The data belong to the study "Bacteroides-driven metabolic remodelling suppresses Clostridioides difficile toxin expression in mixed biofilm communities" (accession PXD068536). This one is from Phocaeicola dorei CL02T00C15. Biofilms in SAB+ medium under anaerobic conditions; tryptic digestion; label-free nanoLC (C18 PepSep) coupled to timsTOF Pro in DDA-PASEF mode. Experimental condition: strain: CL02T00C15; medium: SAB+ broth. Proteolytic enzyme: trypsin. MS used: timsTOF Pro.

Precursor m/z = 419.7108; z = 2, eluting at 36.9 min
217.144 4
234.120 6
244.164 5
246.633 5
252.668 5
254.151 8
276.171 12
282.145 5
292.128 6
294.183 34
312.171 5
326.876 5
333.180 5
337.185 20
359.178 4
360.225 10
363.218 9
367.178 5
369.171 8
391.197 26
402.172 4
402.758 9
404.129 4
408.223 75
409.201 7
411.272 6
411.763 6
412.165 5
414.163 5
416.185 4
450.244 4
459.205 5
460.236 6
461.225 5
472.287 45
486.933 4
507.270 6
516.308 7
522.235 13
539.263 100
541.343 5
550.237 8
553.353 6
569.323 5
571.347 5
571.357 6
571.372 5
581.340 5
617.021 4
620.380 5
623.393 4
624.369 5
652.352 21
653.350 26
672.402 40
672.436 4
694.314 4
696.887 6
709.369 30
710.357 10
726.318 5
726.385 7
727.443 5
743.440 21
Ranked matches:
1. EGLMNFK 0.99
Chemical formula: C37H59N9O11S
Calculated monoisotopic mass: 837.4055 Da
Precursor mass error: +1.9 ppm
Matched intensity: 42%
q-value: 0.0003
Observed mass: 837.407 Da
Interpreted peaks: y2+ (294.183), y3+ (408.223), y4+ (539.263), y5+ (652.352), y6+ (709.369), y2-H2O+ (276.171), y3-NH3+ (391.197), y4-NH3+ (522.235), b3-H2O+ (282.145)